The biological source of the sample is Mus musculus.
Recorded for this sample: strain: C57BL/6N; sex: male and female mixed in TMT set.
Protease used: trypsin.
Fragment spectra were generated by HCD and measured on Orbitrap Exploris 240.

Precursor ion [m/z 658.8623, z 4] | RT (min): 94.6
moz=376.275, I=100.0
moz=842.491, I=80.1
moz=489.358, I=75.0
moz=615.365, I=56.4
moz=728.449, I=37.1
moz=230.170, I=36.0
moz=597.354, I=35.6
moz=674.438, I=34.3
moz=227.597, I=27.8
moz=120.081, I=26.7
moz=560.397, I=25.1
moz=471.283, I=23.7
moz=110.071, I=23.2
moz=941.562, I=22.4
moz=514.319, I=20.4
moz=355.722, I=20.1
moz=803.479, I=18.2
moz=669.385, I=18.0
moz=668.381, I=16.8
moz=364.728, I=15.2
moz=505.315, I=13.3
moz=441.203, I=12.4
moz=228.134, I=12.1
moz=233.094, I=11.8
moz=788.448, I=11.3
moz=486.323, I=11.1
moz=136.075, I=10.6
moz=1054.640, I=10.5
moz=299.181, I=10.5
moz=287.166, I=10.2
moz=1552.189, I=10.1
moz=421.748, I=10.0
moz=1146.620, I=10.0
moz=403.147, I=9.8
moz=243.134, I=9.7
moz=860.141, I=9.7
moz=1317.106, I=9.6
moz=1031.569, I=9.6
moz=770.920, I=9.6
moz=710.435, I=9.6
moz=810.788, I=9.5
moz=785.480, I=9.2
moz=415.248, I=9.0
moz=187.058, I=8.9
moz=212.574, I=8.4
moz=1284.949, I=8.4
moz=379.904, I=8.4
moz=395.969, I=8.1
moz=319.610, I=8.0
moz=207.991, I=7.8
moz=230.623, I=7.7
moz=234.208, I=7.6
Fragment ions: 228.134 (internal LN), 230.170 (intact tag), 233.094 (internal MT), 243.134 (internal LE), 376.275 (y1), 403.147 (internal TADD), 415.248 (b3), 486.323 (a4), 489.358 (y2), 514.319 (b4), 560.397 (y3), 597.354 (b5-H2O), 615.365 (b5), 674.438 (y4), 710.435 (b6-H2O), 728.449 (b6), 803.479 (y5), 842.491 (b7), 941.562 (b8), 1054.640 (b9), 1146.620 (y8)
Best candidate: [TMT6plex]-GAGVTLNVLEMTADDLENALK[TMT6plex]
ID confidence: very high, 99%
Alternatives: none close
Modifications: a TMT 6/10/11-plex tag on the N-terminus and a TMT 6/10/11-plex tag on K21
Formula: C108[13C]8H196N26[15N]2O38S
Calculated mass: 2631.4195 Da
Share of listed intensity explained: 62%
Backbone bonds with an ion: 13 of 20
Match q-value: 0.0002